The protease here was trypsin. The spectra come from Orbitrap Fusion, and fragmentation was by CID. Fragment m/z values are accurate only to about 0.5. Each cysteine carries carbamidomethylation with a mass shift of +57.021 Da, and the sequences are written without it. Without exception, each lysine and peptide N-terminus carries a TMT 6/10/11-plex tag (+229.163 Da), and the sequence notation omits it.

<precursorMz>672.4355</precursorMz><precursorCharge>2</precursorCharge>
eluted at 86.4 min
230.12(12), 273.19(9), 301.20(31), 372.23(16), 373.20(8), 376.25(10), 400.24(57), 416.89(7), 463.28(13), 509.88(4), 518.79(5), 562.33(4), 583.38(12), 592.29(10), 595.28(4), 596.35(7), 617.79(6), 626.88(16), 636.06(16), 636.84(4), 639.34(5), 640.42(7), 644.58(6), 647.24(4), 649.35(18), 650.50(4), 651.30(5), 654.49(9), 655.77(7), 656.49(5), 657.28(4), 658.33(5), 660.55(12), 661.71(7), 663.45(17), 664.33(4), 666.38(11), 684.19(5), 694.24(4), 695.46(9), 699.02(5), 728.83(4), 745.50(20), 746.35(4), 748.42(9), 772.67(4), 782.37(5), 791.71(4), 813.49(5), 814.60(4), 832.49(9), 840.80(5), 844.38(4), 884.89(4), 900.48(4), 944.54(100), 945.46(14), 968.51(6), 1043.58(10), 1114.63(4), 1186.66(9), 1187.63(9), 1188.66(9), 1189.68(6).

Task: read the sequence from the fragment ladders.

Precursor: m/z 672.4355; charge: 2+; neutral mass: 1342.856 Da.

y ions, from the C-terminus, starting at water plus a proton (19.018):
y1 376.25: +357.23 = K(+229.16)
y2 463.28: +87.03 = S
y3 562.33: +99.05 = V
y4 649.35: +87.02 = S
y5 748.42: +99.07 = V
y7 944.54: +196.12 = a mass that would fit P + V
y8 1043.58: +99.04 = V
End of the y ladder to MH+: 300.28 = A with the terminal +229.16

The b ladder begins at 1.007 (a proton) and is read from the N-terminus:
b1 301.20: +300.19 = A with the terminal +229.16
b2 400.24: +99.04 = V
b4 596.35: +196.11 = a mass that would fit P + V
b5 695.46: +99.11 = V
b6 782.37: +86.91 = S
b? 968.51: +186.14 = a mass that would fit W, or A + D, or E + G, or S + V
MH+ less water exceeds the last b ion by 357.34, corresponding to K(+229.16)

Result: AV(196.11 Da)VSVSK, incomplete where a mass is shown.

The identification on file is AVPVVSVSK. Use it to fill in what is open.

PV weighs 196.121, for the gap of 196.11.
The peptide's calculated mass is 1342.859 Da.

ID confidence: near certain
Interpreted peaks:
376.25	y(1)
463.28	y(2)
562.33	y(3)
649.35	y(4)
748.42	y(5)
944.54	y(7)
1043.58	y(8)
301.20	b(1)
400.24	b(2)
596.35	b(4)
695.46	b(5)
782.37	b(6)
968.51	b(8)
273.19	a(1)
372.23	a(2)
663.45	parent-H2O(2+)
650.50	y(4) M+1
945.46	y(7) M+1